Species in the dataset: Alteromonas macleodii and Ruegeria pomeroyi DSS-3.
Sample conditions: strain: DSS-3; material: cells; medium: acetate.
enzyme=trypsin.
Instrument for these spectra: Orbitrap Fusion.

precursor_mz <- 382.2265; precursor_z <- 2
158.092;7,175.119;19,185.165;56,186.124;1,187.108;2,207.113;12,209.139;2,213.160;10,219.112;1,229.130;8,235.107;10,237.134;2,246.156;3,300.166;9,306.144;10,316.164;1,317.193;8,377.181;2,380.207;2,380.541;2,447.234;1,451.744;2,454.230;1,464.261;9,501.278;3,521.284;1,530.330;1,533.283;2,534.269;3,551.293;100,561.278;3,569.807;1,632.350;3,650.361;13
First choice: LVSFAAR
Confidence: confident, 99%
Modified residues: none
Monoisotopic mass: 762.4388 Da
Matched intensity: 93%
Cleavages seen: 6 of 6
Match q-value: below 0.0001
Species: Ruegeria pomeroyi
Residues whose order the peaks leave open: none
Peak assignments: 158.092 = y1-NH3, 175.119 = y1, 185.165 = a2, 187.108 = internal-VS, 207.113 = internal-SF-CO, 213.160 = b2, 219.112 = internal-FA, 229.130 = y2-NH3, 235.107 = internal-SF, 246.156 = y2, 300.166 = y3-NH3, 306.144 = internal-SFA, 317.193 = y3, 377.181 = internal-SFAA, 447.234 = y4-NH3, 464.261 = y4, 533.283 = y5-H2O, 534.269 = y5-NH3, 551.293 = y5, 632.350 = y6-H2O, 650.361 = y6